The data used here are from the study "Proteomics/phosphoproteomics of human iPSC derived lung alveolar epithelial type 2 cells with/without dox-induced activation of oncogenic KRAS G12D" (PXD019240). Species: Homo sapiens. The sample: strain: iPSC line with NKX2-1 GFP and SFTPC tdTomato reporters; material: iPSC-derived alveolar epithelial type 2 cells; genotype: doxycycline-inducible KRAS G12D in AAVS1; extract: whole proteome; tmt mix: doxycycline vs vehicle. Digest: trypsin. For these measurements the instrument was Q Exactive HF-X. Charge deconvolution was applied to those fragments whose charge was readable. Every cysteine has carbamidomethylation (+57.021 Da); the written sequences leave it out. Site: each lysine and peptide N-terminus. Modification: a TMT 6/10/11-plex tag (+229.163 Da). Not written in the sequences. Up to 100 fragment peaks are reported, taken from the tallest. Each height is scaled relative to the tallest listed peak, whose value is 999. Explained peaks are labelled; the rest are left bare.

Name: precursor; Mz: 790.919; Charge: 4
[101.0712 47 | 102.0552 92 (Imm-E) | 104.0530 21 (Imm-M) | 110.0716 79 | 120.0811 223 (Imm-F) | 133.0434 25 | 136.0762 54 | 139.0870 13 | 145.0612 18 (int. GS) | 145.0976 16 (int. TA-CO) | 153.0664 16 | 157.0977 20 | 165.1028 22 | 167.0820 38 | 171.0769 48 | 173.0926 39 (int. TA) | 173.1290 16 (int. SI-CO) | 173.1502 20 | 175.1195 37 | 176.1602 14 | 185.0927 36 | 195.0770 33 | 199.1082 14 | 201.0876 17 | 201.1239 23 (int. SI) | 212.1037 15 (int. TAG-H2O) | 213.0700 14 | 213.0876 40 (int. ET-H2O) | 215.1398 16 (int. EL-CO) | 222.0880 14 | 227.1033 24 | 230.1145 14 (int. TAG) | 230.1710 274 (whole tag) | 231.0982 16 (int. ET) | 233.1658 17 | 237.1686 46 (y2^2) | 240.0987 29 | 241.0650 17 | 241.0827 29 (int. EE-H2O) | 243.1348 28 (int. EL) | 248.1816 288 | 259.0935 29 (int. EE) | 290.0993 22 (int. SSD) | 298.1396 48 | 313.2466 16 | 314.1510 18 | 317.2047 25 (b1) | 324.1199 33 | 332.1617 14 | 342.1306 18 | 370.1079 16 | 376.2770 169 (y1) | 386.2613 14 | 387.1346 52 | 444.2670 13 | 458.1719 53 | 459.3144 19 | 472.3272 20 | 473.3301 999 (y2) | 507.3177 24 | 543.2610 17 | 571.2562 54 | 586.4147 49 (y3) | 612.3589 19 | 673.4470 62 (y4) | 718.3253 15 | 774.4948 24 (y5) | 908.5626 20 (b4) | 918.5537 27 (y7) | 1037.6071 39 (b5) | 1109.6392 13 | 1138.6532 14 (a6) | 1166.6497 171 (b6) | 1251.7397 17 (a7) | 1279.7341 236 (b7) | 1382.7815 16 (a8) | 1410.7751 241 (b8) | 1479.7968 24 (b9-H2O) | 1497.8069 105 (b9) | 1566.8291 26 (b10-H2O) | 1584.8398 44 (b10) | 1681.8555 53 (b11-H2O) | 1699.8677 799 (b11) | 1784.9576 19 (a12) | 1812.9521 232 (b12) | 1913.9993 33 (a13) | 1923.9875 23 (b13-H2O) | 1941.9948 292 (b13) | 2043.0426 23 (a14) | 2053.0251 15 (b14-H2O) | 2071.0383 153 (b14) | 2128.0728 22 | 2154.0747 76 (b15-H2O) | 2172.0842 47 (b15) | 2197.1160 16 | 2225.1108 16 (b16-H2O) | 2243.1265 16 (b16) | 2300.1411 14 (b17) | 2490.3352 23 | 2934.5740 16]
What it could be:
- SFSKEELMSSDLEETAGSTSIPK | 0.99
PTMs: only the fixed ones
Calculated monoisotopic mass: 3159.6466 Da
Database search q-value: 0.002
Measured neutral mass: 3159.647 Da
Order not fixed by the main ion series: F2-K4